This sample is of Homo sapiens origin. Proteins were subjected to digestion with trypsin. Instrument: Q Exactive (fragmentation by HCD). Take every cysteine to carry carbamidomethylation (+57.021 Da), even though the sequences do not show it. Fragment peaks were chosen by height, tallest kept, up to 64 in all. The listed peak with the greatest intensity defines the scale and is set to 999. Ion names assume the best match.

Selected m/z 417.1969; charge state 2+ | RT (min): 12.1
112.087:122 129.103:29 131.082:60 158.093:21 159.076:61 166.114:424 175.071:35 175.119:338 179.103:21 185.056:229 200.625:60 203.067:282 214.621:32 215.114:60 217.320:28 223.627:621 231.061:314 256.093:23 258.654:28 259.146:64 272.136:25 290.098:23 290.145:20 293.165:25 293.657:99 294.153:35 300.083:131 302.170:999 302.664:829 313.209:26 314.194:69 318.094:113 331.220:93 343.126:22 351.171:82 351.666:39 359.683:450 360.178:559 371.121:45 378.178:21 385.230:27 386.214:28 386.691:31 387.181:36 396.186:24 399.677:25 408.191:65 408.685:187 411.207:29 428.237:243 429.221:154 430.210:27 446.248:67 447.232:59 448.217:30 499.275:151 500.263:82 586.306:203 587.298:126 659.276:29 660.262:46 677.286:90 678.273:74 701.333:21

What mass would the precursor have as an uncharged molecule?
Neutral mass: 832.379 Da; formula: (m/z − 1.00728) × 2.

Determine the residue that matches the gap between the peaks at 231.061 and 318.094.
The residue matching the gap of 87.033 is serine (S), residue mass 87.032.

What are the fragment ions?
y5 2+	302.170
y6 2+	359.683
y1	175.119
b2	231.061
a2	203.067
y3-NH3	428.237
y5-NH3	586.306
precursor-NH3 2+	408.685
internal SANR	429.221
y4-NH3	499.275
b3-H2O	300.083
imm. R-NH3	112.087
b3	318.094
y5-NH3 2+	293.657
y2	331.220
y6-NH3 2+	351.171
y2-NH3	314.194
precursor-H2O 2+	408.191
internal SA	159.076
internal SA-CO	131.082
b4-H2O	371.121
b6	659.276
y4 2+	258.654
y2-H2O	313.209
y5-H2O 2+	293.165
a3	290.098
y1-NH3	158.093
y6-NH3	701.333

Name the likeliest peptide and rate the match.
DDSANRR, probability 0.99

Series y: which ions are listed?
y1, y2, y4, y5 and y6.

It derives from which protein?
Adenylosuccinate lyase (ADSL, P30566), residues 332 to 338.